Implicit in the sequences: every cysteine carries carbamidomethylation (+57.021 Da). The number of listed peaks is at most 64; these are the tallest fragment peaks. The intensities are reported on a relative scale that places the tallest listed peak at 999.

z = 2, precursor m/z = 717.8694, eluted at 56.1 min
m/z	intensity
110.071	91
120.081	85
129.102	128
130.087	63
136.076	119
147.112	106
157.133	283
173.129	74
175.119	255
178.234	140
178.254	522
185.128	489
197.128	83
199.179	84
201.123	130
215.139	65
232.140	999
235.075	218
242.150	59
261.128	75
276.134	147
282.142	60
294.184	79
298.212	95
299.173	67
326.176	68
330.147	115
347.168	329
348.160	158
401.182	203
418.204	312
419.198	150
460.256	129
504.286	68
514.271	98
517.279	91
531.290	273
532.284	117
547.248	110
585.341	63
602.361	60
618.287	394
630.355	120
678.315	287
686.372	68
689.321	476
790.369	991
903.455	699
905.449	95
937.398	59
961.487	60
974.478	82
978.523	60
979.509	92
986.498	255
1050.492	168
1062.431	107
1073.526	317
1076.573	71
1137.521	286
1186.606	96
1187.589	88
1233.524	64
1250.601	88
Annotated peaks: a2 157.133, int. LS-CO 173.129, y1 175.119, b2 185.128, int. IT-H2O 197.128, int. LS 201.123, int. IT 215.139, y2 232.140, int. SM[Oxidation] 235.075, int. M[Oxidation]I 261.128, b3 298.212, int. LSM[Oxidation]-H2O 330.147, y3 347.168, int. LSM[Oxidation] 348.160, y4-NH3 401.182, y4 418.204, int. ALSM[Oxidation] 419.198, a5 504.286, b5-H2O 514.271, b5 532.284, y5 547.248, y6 618.287, y7 689.321, y8 790.369, y9 903.455, y10 1050.492, y11-CH4SO 1073.526, y11 1137.521, y12-CH4SO 1186.606, y12 1250.601
Possible sequences: {"IALSM[Oxidation]ITAAEADGR": 0.99}
Formula: C59H103N17O22S; Monoisotopic mass: 1433.7184 Da; Intensity explained: 67%; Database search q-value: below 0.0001; Protein: Cysteine synthase (Moth_1706, Q2RHT1); Position in protein: 46-59; Taxon: Moorella thermoacetica; Neutral mass: 1433.724 Da; Residues whose order the peaks leave open: I1-A2

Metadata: Taxon: Moorella thermoacetica ATCC 39073. Experimental condition: strain: ATCC 39073. The enzyme used for digestion was trypsin. The spectra come from Orbitrap Fusion Lumos, and fragmentation was by HCD.